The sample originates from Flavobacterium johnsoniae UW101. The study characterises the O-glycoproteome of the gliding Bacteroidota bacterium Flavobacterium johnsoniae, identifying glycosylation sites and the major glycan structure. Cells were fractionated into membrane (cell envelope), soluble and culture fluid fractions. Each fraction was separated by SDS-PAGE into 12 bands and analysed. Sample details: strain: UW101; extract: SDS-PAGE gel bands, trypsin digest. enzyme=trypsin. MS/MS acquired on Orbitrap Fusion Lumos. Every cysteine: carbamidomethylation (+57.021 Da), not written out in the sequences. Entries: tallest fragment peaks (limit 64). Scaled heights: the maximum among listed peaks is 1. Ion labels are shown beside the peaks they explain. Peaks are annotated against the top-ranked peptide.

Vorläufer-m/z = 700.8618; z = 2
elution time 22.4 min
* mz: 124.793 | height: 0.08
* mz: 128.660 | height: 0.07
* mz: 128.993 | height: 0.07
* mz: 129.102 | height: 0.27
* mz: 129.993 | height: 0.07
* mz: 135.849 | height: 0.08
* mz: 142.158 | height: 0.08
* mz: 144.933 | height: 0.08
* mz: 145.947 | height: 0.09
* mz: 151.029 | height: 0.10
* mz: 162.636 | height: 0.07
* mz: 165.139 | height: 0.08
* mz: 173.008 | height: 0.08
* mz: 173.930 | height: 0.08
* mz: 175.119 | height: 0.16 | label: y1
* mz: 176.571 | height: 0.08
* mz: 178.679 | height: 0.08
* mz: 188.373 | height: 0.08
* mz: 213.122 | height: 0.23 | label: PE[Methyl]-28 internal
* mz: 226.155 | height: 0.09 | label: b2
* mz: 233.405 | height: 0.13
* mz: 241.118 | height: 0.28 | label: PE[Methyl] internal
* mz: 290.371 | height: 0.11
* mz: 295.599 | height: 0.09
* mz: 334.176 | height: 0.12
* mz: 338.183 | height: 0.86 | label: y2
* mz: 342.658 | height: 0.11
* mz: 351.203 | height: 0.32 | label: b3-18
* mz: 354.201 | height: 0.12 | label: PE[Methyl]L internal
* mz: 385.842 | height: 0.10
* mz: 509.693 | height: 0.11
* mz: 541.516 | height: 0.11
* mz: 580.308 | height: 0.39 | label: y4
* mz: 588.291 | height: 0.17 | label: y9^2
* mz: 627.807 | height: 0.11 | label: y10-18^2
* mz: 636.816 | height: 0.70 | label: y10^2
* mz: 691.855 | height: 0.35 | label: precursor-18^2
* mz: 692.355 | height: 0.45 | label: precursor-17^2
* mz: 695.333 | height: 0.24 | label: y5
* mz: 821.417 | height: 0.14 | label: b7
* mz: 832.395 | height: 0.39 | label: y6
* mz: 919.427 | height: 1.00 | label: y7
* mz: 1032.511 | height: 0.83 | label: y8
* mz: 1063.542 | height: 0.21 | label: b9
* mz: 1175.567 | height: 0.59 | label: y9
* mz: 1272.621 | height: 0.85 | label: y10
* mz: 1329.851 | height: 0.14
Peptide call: KPE[Methyl]LSHDIEYR
Probability correct: 90%
Not ruled out: -
Molecular formula: C62H97N17O20 | Theoretical neutral mass: 1399.7096 Da | Precursor mass error: -0.4 ppm | Share of listed intensity explained: 77% | Bond coverage: 9 of 10 | From protein: VWFA domain-containing protein (Fjoh_2058, A5FI82) | Taxon: Flavobacterium johnsoniae | Measured neutral mass: 1399.709 Da | Residues the ladder does not order: I8-E9